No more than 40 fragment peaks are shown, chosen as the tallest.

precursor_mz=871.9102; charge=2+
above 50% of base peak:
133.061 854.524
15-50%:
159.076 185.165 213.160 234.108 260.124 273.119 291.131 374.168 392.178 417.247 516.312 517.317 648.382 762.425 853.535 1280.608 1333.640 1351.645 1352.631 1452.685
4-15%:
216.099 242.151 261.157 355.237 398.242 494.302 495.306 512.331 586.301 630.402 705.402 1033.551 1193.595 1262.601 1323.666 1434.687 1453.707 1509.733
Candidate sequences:
  VLGQLHGGPSSC(+57.02)SATGTN	0.99
Explained intensity: 61% | Backbone bonds with an ion: 11 of 17 | Source protein: Protease 1 (P15636) | Protein positions: 410-427 | Protein's organism: Achromobacter lyticus | Order not fixed by the main ion series: V1-L2, G3-Q4, L5-H6, P9-S11, C12-S13
Annotation: [(133.061, "y1"), (159.076, "internal-SA"), (185.165, "a2"), (213.160, "b2"), (216.099, "y2-H2O"), (234.108, "y2"), (242.151, "internal-QL"), (260.124, "internal-SAT"), (273.119, "y3-H2O"), (291.131, "y3"), (374.168, "y4-H2O"), (392.178, "y4"), (398.242, "b4"), (494.302, "b5-NH3"), (648.382, "b6"), (705.402, "b7"), (762.425, "b8"), (1033.551, "b11"), (1262.601, "b13-H2O"), (1280.608, "b13"), (1333.640, "b14-H2O"), (1351.645, "b14"), (1434.687, "b15-H2O"), (1452.685, "b15"), (1509.733, "b16")]

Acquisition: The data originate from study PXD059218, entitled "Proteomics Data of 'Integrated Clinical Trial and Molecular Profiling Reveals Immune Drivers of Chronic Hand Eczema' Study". Sample from Homo sapiens. Conditions of this sample: material: skin. Cleaved with trypsin. Instrument: Orbitrap Exploris 480; fragmentation: HCD.